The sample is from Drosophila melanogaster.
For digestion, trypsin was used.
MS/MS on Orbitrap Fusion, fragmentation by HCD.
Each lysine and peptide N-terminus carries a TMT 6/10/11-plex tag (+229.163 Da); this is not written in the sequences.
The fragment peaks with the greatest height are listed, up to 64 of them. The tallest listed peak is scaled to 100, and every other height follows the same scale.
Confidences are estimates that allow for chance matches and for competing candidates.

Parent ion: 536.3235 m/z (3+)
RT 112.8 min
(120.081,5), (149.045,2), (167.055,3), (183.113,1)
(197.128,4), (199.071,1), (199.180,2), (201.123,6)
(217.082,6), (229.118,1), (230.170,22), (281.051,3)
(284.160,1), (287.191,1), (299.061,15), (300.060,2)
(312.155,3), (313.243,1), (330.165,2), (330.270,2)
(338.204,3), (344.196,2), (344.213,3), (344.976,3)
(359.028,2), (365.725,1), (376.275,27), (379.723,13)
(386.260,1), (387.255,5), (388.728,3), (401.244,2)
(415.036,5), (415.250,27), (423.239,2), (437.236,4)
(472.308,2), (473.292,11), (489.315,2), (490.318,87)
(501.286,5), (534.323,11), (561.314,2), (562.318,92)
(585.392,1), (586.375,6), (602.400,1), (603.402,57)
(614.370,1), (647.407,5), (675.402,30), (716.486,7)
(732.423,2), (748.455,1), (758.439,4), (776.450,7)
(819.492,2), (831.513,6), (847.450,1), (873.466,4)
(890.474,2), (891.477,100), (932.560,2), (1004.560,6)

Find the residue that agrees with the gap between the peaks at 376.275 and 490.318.
Here the gap is 114.043, a match for asparagine (N) with its residue mass of 114.043.

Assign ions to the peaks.
y1	376.275
y2	490.318
y3	603.402
y4	716.486
y5	831.513
y6	932.560
b1	287.191
b2	344.213
b3	415.250
b4	562.318
b5	675.402
b6	776.450
b7	891.477
b8	1004.560
y2-H2O	472.308
y2-NH3	473.292
y3-H2O	585.392
y3-NH3	586.375
b6-H2O	758.439
b7-H2O	873.466
a3	387.255
a4	534.323
a5	647.407
a6	748.455
int TD-H2O	199.071
int DI-CO	201.123
int TD	217.082
int DI	229.118
int LTD-H2O	312.155
int LTD	330.165
imm F	120.081
cleaved tag	230.170

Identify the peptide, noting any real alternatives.
GGAFLTDILNK (near certain)

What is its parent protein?
GH19849p (Dmel\CG6656, Q9VD68), residues 265 to 275.

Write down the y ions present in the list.
y1, y2, y3, y4, y5 and y6.